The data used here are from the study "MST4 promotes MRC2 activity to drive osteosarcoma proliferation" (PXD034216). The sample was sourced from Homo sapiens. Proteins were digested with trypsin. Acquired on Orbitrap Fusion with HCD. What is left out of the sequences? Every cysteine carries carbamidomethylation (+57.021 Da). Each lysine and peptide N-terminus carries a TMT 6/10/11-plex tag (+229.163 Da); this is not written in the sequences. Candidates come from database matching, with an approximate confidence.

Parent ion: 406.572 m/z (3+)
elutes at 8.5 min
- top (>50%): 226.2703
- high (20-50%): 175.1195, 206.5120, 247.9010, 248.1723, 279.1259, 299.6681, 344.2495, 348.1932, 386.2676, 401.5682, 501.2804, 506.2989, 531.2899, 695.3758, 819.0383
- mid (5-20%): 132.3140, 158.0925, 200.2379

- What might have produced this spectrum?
  RHPPPQTR [secure, 98%]

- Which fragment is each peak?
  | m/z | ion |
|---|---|
| 158.0925 | y1-NH3 |
| 175.1195 | y1 |
| 299.6681 | y5++ |
| 348.1932 | y6++ |
| 386.2676 | b1 |
| 501.2804 | y4 |
| 506.2989 | b2-NH3 |
| 695.3758 | y6 |